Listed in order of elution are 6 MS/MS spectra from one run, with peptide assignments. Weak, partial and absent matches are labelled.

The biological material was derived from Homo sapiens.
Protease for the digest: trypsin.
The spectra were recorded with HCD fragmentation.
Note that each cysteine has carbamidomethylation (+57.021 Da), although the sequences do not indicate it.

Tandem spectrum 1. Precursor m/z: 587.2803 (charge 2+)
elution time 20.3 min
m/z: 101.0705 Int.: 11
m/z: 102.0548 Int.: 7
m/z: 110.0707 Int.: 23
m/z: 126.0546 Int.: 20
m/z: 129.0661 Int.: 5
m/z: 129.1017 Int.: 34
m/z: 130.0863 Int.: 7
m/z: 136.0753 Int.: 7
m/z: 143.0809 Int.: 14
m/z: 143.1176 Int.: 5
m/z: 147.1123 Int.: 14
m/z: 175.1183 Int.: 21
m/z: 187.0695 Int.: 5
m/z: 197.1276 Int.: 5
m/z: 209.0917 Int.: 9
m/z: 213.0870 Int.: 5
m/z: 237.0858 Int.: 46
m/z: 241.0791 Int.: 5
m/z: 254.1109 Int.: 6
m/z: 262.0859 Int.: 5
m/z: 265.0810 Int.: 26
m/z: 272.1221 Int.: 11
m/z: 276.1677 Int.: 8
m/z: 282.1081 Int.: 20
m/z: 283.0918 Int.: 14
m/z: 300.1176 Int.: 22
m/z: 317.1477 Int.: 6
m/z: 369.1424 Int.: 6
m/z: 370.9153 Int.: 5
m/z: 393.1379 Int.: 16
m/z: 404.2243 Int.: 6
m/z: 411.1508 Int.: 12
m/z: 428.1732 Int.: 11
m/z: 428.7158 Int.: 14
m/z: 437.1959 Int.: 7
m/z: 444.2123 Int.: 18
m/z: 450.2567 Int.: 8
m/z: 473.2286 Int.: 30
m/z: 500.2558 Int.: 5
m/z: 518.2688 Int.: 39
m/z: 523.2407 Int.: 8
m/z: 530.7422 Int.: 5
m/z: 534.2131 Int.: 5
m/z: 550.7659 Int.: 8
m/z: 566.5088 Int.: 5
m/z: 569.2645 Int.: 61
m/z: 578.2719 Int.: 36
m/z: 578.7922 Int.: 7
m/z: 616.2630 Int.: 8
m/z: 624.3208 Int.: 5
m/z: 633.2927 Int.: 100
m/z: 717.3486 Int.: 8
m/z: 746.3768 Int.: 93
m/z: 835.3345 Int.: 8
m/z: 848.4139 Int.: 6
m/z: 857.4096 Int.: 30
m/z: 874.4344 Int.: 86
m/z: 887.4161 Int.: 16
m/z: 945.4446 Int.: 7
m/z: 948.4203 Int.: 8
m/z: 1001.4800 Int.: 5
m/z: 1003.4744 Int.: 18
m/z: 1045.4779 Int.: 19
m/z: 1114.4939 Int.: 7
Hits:
#1 [+42.0106]-QEQIDNQTR (confidence 99%)
Modifications: acetylation on the N-terminus; Mass error: +3.3 ppm; Protein's organism: Homo sapiens; Order not shown by the fragments: none
Fragment matches: y1 175.1183, y2 276.1677, y3 404.2243, y4 518.2688, y5 633.2927, y5^2 317.1477, y6 746.3768, y7 874.4344, y8 1003.4744, b2 300.1176, b3 428.1732, y4-18 500.2558, y5-17 616.2630, y7-17 857.4096, y7-18^2 428.7158, b2-18 282.1081, b2-17 283.0918, b3-17 411.1508, a1 143.0809, a2 272.1221, parent-18^2 578.2719, imm(Q) 101.0705, imm(E) 102.0548

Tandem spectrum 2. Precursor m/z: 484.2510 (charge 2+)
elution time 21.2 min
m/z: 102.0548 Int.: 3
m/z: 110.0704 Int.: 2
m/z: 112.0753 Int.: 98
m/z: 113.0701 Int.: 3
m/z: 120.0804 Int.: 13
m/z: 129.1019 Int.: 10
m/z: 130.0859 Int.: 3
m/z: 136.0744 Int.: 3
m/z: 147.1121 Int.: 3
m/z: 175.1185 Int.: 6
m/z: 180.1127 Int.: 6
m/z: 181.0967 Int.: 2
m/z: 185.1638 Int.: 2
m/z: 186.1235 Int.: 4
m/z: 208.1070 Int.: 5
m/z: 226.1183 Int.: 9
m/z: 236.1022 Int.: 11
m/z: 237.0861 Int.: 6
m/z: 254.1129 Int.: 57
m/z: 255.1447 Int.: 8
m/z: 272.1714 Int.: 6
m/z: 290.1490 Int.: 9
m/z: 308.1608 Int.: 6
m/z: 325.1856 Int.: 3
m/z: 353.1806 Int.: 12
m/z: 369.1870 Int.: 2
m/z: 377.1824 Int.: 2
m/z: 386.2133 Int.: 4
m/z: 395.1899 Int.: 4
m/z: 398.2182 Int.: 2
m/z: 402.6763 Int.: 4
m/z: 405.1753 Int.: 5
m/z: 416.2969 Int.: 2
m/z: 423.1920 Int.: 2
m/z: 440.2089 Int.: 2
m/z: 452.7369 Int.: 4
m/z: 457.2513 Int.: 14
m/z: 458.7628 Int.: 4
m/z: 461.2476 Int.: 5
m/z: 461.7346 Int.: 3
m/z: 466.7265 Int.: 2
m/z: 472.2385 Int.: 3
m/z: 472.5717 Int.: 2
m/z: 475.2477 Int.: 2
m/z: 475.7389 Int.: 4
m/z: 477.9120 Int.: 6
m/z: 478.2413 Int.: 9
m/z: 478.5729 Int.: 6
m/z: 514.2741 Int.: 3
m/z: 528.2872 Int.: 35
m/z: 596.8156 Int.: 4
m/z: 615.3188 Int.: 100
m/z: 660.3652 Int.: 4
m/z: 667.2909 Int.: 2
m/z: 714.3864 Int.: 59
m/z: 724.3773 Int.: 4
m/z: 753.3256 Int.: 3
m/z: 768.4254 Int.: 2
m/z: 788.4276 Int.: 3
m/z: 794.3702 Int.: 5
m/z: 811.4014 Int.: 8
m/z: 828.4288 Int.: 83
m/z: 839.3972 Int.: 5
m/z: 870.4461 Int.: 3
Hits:
#1 [+42.0106]-PNVSAANPR (confidence 99%)
Modifications: acetylation on the N-terminus; Mass error: -0.9 ppm; Protein's organism: Homo sapiens; Order not shown by the fragments: none
Fragment matches: y1 175.1185, y2 272.1714, y3 386.2133, y4 457.2513, y5 528.2872, y6 615.3188, y6^2 308.1608, y7 714.3864, y8 828.4288, b2 254.1129, b3 353.1806, b4 440.2089, y2-17 255.1447, y3-17 369.1870, y8-17 811.4014, b2-18 236.1022, b2-17 237.0861, a1 112.0753, a2 226.1183, a3 325.1856, parent-18^2 475.2477, parent-17^2 475.7389

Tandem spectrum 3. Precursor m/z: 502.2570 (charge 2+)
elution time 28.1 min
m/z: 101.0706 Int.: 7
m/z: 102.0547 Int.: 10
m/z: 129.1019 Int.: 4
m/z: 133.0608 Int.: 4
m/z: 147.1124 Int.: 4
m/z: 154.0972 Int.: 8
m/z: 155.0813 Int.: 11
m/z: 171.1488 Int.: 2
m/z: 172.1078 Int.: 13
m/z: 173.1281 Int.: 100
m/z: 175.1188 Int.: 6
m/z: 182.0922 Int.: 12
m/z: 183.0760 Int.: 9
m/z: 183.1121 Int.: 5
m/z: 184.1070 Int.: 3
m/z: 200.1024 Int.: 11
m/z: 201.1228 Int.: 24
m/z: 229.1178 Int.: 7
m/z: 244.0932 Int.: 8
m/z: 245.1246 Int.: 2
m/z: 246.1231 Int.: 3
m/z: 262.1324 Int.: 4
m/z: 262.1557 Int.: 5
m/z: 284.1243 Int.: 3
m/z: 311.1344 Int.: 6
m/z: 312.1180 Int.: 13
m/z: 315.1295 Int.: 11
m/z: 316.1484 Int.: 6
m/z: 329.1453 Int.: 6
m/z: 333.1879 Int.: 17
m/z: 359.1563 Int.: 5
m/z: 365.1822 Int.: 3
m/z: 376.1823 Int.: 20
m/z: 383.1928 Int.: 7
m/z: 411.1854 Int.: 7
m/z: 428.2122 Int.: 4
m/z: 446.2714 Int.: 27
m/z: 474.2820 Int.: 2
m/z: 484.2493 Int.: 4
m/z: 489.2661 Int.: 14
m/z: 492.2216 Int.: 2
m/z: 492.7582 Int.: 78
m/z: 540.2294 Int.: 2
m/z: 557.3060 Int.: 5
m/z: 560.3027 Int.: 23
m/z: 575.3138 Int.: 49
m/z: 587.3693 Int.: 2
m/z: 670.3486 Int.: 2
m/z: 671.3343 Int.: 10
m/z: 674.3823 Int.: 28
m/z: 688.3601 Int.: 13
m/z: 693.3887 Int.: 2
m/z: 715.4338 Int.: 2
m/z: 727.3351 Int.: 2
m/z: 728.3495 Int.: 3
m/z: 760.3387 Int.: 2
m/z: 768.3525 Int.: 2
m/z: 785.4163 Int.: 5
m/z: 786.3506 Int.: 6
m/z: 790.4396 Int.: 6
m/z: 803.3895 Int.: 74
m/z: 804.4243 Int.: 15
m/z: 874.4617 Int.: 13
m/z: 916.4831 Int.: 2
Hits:
#1 QAEVELASR with an M+1 precursor (confidence 90%)
Modifications: none; Protein's organism: Homo sapiens; Order not shown by the fragments: A7-S8
Fragment matches: y1 175.1188, y3 333.1879, y4 446.2714, y5 575.3138, y6 674.3823, y8 874.4617, b2 200.1024, b3 329.1453, b4 428.2122, y2-17 245.1246, y5-18 557.3060, y7-18 785.4163, b2-18 182.0922, b2-17 183.0760, b3-18 311.1344, b3-17 312.1180, b4-17 411.1854, b5-17 540.2294, a1 101.0706, a2 172.1078, parent-18^2 492.7582, internal-EV-28 201.1228, internal-EV 229.1178, imm(E) 102.0547

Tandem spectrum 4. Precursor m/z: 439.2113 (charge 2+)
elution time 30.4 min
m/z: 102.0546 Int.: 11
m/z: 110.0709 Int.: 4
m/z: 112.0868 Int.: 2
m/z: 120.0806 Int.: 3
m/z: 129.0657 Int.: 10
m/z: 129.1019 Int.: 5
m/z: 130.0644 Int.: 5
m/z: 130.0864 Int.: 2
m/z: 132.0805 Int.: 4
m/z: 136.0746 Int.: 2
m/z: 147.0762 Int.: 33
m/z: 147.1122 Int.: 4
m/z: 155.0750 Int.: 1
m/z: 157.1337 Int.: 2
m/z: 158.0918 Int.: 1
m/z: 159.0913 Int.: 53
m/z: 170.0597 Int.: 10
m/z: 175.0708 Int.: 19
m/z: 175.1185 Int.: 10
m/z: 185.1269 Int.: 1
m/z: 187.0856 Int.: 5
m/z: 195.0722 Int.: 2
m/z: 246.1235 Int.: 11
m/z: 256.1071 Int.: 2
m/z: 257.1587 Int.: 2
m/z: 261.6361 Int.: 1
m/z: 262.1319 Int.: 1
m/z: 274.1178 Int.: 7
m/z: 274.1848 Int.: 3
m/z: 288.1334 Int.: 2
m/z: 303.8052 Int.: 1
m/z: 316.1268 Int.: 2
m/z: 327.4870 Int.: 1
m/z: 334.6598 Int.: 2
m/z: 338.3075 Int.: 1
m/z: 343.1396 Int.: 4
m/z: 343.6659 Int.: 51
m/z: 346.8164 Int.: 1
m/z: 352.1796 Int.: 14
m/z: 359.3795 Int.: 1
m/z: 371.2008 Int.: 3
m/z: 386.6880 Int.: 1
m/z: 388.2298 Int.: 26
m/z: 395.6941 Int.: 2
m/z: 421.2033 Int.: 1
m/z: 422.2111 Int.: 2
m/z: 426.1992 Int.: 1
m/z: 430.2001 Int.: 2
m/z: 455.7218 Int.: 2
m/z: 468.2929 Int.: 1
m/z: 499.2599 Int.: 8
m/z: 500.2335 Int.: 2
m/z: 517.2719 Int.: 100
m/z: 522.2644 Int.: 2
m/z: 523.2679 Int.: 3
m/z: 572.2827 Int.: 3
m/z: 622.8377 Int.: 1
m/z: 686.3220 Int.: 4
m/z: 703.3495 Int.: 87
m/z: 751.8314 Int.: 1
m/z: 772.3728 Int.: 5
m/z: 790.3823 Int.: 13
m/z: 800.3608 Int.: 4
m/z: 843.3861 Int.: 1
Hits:
#1 SSWENVR (confidence 99%)
Modifications: none; Mass error: -1.1 ppm; Protein's organism: Homo sapiens; Order not shown by the fragments: none
Fragment matches: y1 175.1185, y2 274.1848, y3 388.2298, y4 517.2719, y5 703.3495, y5^2 352.1796, y6 790.3823, y6^2 395.6941, b2 175.0708, y1-17 158.0918, y2-17 257.1587, y3-17 371.2008, y4-18 499.2599, y5-17 686.3220, y5-17^2 343.6659, y6-18 772.3728, y6-18^2 386.6880, b3-18 343.1396, a2 147.0762, internal-SW-28 246.1235, internal-SW-18 256.1071, internal-SW 274.1178, internal-WE-28 288.1334, internal-WE 316.1268, imm(E) 102.0546, imm(R-17) 112.0868, imm(W) 159.0913

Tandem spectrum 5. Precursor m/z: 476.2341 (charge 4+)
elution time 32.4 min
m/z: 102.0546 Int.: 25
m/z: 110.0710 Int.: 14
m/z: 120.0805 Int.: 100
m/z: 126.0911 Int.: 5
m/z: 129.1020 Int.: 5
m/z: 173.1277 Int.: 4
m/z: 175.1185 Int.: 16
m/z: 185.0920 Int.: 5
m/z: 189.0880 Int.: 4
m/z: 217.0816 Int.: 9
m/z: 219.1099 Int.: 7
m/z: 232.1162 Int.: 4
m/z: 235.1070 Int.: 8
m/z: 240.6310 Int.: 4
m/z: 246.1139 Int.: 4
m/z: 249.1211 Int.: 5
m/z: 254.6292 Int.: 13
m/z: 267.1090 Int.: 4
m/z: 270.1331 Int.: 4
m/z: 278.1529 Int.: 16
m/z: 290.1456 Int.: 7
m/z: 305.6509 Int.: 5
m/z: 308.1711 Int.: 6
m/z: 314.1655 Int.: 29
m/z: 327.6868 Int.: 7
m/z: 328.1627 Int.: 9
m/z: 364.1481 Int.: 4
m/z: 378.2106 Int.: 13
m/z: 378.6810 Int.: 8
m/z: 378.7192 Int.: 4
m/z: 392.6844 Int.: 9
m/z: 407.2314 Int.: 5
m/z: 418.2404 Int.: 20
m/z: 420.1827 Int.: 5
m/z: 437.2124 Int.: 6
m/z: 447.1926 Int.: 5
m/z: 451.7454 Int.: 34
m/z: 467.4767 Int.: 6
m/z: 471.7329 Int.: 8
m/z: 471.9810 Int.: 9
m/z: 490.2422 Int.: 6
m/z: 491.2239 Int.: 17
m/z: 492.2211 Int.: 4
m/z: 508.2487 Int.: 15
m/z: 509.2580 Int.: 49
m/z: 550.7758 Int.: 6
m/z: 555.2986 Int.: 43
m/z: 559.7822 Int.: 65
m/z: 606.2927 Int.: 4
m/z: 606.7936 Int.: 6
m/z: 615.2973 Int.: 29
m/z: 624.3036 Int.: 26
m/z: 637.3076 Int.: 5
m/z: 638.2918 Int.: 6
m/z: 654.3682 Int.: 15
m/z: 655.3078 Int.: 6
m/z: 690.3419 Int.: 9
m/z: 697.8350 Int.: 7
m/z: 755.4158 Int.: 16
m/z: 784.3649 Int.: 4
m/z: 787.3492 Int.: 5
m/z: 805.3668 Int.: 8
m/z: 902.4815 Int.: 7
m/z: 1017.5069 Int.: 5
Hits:
#1 [+42.0106]-KHEAFETDFTVHKDR (confidence 99%)
Modifications: acetylation on the N-terminus; Mass error: +0.3 ppm; Protein's organism: Homo sapiens; Order not shown by the fragments: K1-H2
Fragment matches: y1 175.1185, y2 290.1456, y3 418.2404, y4 555.2986, y4^2 278.1529, y5 654.3682, y5^2 327.6868, y6 755.4158, y6^2 378.2106, y7 902.4815, y7^2 451.7454, y8 1017.5069, y8^2 509.2580, y9^2 559.7822, y10^2 624.3036, y11^2 697.8350, b2 308.1711, b3 437.2124, b3^2 219.1099, b4 508.2487, b4^2 254.6292, b5^2 328.1627, b6 784.3649, b6^2 392.6844, y9-18^2 550.7758, y10-18^2 615.2973, b3-17 420.1827, b4-18 490.2422, b4-17 491.2239, b4-17^2 246.1139, b5-18 637.3076, b5-17 638.2918, parent-18^4 471.7329, parent-17^4 471.9810, internal-TD-28 189.0880, internal-TD 217.0816, internal-FT 249.1211, internal-HE 267.1090, internal-TDF 364.1481, imm(E) 102.0546, imm(H) 110.0710, imm(F) 120.0805

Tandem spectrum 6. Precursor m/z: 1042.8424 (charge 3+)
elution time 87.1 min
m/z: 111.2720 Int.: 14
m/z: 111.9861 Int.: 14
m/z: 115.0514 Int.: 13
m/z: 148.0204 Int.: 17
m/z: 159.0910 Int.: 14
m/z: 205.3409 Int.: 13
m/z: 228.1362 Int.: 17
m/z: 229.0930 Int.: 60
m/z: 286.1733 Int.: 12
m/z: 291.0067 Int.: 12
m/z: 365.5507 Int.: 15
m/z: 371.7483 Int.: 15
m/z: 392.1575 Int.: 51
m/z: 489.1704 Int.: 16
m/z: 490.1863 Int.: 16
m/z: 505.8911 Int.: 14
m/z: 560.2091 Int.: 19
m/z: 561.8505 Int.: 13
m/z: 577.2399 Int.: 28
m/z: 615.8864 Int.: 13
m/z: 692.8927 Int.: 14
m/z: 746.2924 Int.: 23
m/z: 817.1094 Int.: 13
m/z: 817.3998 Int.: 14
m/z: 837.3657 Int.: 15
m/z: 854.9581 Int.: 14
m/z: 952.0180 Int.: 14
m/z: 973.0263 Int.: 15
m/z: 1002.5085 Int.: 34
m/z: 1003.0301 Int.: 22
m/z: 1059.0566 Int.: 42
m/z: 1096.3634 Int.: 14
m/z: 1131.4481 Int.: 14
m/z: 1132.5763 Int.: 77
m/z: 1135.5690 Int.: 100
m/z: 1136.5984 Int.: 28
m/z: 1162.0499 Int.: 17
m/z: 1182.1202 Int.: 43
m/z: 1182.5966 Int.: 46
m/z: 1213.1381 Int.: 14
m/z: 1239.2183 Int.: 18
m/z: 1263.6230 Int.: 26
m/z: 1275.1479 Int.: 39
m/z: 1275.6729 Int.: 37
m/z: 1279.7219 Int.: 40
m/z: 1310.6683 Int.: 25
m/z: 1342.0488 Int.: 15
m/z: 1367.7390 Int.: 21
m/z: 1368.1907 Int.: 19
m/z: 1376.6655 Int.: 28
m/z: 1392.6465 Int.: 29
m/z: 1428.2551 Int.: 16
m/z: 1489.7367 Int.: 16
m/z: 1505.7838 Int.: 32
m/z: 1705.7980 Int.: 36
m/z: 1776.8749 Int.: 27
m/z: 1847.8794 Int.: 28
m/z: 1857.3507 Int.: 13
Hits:
#1 NNYNAWVFIGVAAAELEQPDQAQSAYKK with an M+1 precursor (confidence 65%)
#2 NNYN[+0.9840]AWVFIGVAAAELEQPDQAQSAYKK (confidence 20%)
Protein's organism: Homo sapiens
Fragment matches (top candidate): y10 1135.5690, y11 1263.6230, y13 1505.7838, y16 1776.8749, y17 1847.8794, y19^2 1002.5085, y20^2 1059.0566, y21^2 1132.5763, y22^2 1182.1202, y23^2 1275.1479, y24^2 1310.6683, b2 229.0930, b3 392.1575, b5 577.2399, b4-17 489.1704, b5-17 560.2091, b6-17 746.2924, internal-GVA 228.1362, imm(W) 159.0910